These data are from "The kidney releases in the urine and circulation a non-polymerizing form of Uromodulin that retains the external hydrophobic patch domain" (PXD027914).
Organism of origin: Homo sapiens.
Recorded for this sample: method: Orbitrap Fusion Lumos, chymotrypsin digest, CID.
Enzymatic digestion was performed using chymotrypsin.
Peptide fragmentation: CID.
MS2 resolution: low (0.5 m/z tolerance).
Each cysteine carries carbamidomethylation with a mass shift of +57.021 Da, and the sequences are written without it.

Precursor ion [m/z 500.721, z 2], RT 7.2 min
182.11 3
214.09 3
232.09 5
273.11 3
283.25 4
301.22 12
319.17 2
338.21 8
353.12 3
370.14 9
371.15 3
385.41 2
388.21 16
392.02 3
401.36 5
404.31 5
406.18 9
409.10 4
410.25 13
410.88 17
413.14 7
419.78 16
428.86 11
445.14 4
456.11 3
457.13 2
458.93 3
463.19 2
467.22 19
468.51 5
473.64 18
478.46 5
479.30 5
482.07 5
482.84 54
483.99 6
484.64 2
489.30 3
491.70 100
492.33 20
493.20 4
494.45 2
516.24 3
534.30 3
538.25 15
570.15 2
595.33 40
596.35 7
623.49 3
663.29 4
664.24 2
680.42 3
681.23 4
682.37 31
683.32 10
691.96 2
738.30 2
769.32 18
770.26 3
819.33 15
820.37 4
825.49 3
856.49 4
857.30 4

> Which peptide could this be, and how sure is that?
SGSSSGAERY (prob. 0.99)

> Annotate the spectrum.
182.11: y(1), 338.21: y(2), 467.22: y(3), 538.25: y(4), 595.33: y(5), 682.37: y(6), 769.32: y(7), 428.86: y(8)(2+), 232.09: b(3), 319.17: b(4), 406.18: b(5), 463.19: b(6), 534.30: b(7), 663.29: b(8), 819.33: b(9), 410.25: b(9)(2+), 419.78: y(8)-H2O(2+), 214.09: b(3)-H2O, 301.22: b(4)-H2O, 388.21: b(5)-H2O, 445.14: b(6)-H2O, 516.24: b(7)-H2O, 491.70: p-H2O(2+), 596.35: y(5) iso1, 683.32: y(6) iso1, 770.26: y(7) iso1, 820.37: b(9) iso1

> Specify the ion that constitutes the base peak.
m/z: 491.70 | Ion: p-H2O(2+) | Description: the whole peptide after loss of water

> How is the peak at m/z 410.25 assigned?
Peak at m/z 410.25, assigned b(9)(2+): the first 9 residues (SGSSSGAER), charge 2+.

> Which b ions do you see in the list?
b3, b4, b5, b6, b7, b8 and b9.

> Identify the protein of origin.
Immunoglobulin lambda variable 4-69 (IGLV4-69, A0A075B6H9), residues 87 to 96.